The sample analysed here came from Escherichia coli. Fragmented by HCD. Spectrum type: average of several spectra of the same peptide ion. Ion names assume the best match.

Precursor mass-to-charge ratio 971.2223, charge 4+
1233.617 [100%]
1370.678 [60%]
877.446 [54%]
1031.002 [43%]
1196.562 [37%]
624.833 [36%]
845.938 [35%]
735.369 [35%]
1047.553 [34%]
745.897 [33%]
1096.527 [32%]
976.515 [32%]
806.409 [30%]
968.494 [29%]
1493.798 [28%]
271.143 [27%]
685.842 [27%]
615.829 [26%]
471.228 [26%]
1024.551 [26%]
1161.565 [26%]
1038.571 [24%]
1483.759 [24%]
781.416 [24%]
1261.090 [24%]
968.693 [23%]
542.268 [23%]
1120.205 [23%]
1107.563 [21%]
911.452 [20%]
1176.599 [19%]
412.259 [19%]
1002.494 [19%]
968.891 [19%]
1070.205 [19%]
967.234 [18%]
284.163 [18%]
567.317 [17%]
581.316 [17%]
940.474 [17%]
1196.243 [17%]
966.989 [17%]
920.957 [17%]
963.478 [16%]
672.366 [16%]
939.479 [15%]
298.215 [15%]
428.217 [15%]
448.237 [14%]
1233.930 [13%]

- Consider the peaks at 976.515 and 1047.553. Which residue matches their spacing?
  The gap equals 71.038 and corresponds to alanine (A), which has a residue mass of 71.037.

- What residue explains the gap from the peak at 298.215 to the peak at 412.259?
  The observed gap, 114.044, agrees with the residue mass of asparagine (N), 114.043.

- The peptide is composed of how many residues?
  The peptide is 37 residues long.

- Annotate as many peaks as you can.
  1233.617	y13
1370.678	y14
877.446	y9
1031.002	y20^2
1196.562	y23^2
624.833	b12^2
845.938	b16^2
735.369	y7
1047.553	y11
745.897	b14^2
1096.527	y21^2
976.515	y10
806.409	y8
685.842	y14^2
615.829	b12-H2O^2
1483.759	y15
781.416	b15^2
1261.090	y24^2
911.452	b17^2
1176.599	y12
412.259	b4
1002.494	y19^2
581.316	b11^2
920.957	y18^2
672.366	b13-H2O^2
298.215	b3
448.237	y4

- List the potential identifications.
  ALLNLGHTFGHSIEAEMGYGNWLHGEAVAAGMVMAAR (prob. 99%)

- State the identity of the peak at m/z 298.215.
  The signal at m/z 298.215 is annotated b3: the first 3 residues (ALL), charge 1+.

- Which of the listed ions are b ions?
  b3, b4, b11, b12, b14, b15, b16 and b17.

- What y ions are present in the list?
  y4, y7, y8, y9, y10, y11, y12, y13, y14, y15, y18, y19, y20, y21, y23 and y24.